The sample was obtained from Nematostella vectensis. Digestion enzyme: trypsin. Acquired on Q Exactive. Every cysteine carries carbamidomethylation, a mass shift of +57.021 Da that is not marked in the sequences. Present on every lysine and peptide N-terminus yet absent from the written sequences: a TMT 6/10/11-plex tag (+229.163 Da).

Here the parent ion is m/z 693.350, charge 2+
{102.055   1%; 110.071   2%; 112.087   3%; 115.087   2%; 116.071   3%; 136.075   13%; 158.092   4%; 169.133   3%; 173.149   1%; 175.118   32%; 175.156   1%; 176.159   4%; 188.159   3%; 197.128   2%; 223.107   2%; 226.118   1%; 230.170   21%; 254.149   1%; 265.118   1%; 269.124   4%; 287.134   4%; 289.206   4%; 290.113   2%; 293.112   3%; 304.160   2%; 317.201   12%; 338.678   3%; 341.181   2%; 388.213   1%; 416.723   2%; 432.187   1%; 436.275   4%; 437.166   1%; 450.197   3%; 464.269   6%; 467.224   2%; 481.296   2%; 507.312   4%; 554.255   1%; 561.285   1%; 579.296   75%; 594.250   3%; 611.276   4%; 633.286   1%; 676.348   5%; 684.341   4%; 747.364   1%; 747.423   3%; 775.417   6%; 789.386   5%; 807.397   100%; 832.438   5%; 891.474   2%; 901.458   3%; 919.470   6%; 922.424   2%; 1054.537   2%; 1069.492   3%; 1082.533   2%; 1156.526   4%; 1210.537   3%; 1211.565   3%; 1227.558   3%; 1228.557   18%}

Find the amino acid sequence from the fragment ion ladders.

With m/z 693.350 and charge 2+, the precursor has a neutral mass of 1384.685 Da.

Take water plus a proton (19.018) as the start and read the y series from the C-terminus:
y1 175.118: +156.100 = R
y2 304.160: +129.042 = E
y3 467.224: +163.064 = Y
y4 554.255: +87.031 = S
y5 611.276: +57.021 = G
y7 807.397: +196.121 = a gap, perhaps P + V
y8 922.424: +115.027 = D
y9 1069.492: +147.068 = F
MH+ - last y ion: 316.20 = S with the terminal +229.16

b series | from N-terminus | start H+ (1.007):
b1 317.201: +316.194 = S with the terminal +229.16
b2 464.269: +147.068 = F
b3 579.296: +115.027 = D
b4 676.348: +97.052 = P
b5 775.417: +99.069 = V
b6 832.438: +57.021 = G
b7 919.470: +87.032 = S
b8 1082.533: +163.063 = Y
b9 1211.565: +129.032 = E
End of the b ladder to MH+ - H2O: 156.12 = R

Match: SFDPVGSYER, calculated mass 1384.683 Da.

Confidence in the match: 99%
Explained peaks: E immonium at 102.055, R-NH3 immonium at 112.087, Y immonium at 136.075, y1-NH3 at 158.092, int(PV-CO) at 169.133, y1 at 175.118, int(PV) at 197.128, cleaved tag at 230.170, int(PVG) at 254.149, int(YE-CO) at 265.118, y2-NH3 at 287.134, a1 at 289.206, int(YE) at 293.112, y2 at 304.160, b1 at 317.201, int(PVGS) at 341.181, a2 at 436.275, int(GSYE) at 437.166, y3-NH3 at 450.197, b2 at 464.269, y3 at 467.224, y4 at 554.255, b3-H2O at 561.285, b3 at 579.296, y5-NH3 at 594.250, y5 at 611.276, int(PVGSYE) at 633.286, b4 at 676.348, p-H2O^2 at 684.341, a5 at 747.423, b5 at 775.417, y7-H2O at 789.386, y7 at 807.397, b6 at 832.438, a7 at 891.474, b7-H2O at 901.458, b7 at 919.470, y8 at 922.424, a8 at 1054.537, y9 at 1069.492, b8 at 1082.533, b9 at 1211.565